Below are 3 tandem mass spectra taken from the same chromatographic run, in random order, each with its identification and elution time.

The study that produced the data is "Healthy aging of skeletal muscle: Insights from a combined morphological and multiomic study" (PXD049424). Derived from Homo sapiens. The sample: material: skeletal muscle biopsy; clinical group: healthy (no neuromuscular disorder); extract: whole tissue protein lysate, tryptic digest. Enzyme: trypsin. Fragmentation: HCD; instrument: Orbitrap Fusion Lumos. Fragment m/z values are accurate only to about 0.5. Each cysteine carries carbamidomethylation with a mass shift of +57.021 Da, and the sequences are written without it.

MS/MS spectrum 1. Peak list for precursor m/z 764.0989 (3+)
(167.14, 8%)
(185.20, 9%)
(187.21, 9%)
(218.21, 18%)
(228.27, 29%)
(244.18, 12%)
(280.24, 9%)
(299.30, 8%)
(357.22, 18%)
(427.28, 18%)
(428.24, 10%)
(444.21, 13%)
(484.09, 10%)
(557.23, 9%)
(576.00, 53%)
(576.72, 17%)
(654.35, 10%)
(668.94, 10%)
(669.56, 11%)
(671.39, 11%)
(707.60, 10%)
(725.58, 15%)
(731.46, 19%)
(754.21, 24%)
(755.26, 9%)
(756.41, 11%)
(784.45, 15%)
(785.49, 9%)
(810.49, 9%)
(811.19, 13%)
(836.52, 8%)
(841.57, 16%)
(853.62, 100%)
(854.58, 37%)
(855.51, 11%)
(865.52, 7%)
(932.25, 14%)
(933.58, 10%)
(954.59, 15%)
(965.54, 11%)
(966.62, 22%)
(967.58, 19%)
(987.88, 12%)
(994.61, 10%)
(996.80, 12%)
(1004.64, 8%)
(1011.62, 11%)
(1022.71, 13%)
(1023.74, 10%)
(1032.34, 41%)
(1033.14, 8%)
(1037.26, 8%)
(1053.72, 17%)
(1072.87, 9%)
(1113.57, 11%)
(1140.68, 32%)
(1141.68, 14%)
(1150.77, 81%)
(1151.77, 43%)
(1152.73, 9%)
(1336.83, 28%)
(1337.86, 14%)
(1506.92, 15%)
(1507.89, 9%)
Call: VKAENEIGIGEPSLPSRPVVAK
Est. probability: 99%
Other candidates: none
Fragment ions:
* 218.21 = y2
* 228.27 = b2
* 427.28 = y8++ or y12+++
* 484.09 = y9++ or y14+++
* 576.00 = y11++
* 668.94 = y13++
* 669.56 = y6
* 671.39 = b6
* 725.58 = y14++
* 731.46 = y21+++
* 754.21 = y15++
* 756.41 = y7 or a7
* 784.45 = b7
* 785.49 = b7 isotope
* 810.49 = y16++
* 836.52 = y8-NH3
* 841.57 = b8
* 853.62 = y8
* 854.58 = y8 isotope
* 932.25 = y18++
* 954.59 = b9
* 966.62 = y9
* 987.88 = b19++ or y19-H2O++
* 994.61 = b10-NH3
* 996.80 = y19++
* 1011.62 = b10
* 1032.34 = y20++
* 1037.26 = b20++
* 1053.72 = y10
* 1072.87 = b21++
* 1140.68 = b11
* 1141.68 = b11 isotope
* 1150.77 = y11
* 1151.77 = y11 isotope
* 1336.83 = y13
* 1337.86 = y13 isotope
* 1506.92 = y15
* 1507.89 = y15 isotope
Eluted at 38.8 min

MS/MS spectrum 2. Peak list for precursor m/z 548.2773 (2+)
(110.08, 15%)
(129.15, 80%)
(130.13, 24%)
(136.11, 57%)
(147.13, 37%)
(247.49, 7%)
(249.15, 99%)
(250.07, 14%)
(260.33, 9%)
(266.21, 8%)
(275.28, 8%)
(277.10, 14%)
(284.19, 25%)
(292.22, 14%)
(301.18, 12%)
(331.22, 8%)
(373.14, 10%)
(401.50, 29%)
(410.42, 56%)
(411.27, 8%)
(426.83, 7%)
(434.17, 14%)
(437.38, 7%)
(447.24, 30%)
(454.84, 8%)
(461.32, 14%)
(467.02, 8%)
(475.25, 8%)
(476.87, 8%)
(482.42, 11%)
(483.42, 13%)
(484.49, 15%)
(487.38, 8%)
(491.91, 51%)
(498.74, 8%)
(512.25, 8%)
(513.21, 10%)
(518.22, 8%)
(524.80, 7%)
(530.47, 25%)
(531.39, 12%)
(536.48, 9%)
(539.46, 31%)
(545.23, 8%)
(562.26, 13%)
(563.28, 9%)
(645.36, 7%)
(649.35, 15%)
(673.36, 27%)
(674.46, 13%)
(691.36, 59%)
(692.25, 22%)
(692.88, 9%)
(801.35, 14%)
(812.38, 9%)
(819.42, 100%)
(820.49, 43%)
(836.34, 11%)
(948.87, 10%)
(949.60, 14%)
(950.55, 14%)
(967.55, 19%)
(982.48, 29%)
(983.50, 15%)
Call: LYKEDYHK
Est. probability: 99%
Other candidates: none
Fragment ions:
* 110.08 = immonium H
* 129.15 = y1-H2O
* 136.11 = immonium Y
* 147.13 = y1
* 249.15 = a2
* 266.21 = y2-H2O
* 277.10 = b2
* 284.19 = y2
* 410.42 = y6++
* 447.24 = y3
* 491.91 = y7++
* 539.46 = precursor-H2O++
* 545.23 = y4-NH3
* 562.26 = y4
* 649.35 = b5
* 673.36 = y5-H2O
* 674.46 = y5-H2O isotope
* 691.36 = y5
* 692.25 = y5 isotope
* 812.38 = b6
* 819.42 = y6
* 820.49 = y6 isotope
* 949.60 = b7
* 982.48 = y7
* 983.50 = y7 isotope
Eluted at 2.6 min

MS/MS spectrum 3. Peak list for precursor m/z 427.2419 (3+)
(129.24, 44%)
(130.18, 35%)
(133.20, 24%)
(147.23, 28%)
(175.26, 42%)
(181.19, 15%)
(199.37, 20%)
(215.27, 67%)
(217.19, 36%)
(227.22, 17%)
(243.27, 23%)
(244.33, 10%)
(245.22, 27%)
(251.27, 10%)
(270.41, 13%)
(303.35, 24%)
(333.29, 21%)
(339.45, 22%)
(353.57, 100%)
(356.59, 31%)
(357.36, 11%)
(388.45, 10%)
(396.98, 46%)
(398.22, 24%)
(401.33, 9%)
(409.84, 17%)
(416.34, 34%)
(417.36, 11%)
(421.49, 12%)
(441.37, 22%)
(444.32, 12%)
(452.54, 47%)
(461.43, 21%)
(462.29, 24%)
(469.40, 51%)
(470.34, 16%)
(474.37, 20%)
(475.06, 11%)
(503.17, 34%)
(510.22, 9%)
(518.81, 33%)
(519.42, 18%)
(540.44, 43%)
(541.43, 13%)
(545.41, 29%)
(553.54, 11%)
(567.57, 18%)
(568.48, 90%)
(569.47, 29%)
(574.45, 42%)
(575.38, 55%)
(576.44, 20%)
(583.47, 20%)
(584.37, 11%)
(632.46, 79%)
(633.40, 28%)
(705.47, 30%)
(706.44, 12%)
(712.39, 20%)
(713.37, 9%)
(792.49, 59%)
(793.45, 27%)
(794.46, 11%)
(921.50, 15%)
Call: RLQAVHLEGEK
Est. probability: 99%
Other candidates: none
Fragment ions:
* 129.24 = a1 or y1-H2O
* 147.23 = y1
* 270.41 = b2
* 333.29 = y3
* 353.57 = b6++
* 356.59 = y6++
* 409.84 = b7++
* 421.49 = precursor-H2O+++
* 441.37 = a4
* 444.32 = y4-H2O
* 462.29 = y4
* 469.40 = b4
* 470.34 = b4 isotope
* 474.37 = b8++
* 503.17 = b9++
* 567.57 = b10++
* 568.48 = b5
* 569.47 = b5 isotope
* 575.38 = y5
* 576.44 = y5 isotope
* 705.47 = b6
* 706.44 = b6 isotope
* 712.39 = y6
* 713.37 = y6 isotope
Eluted at 9.0 min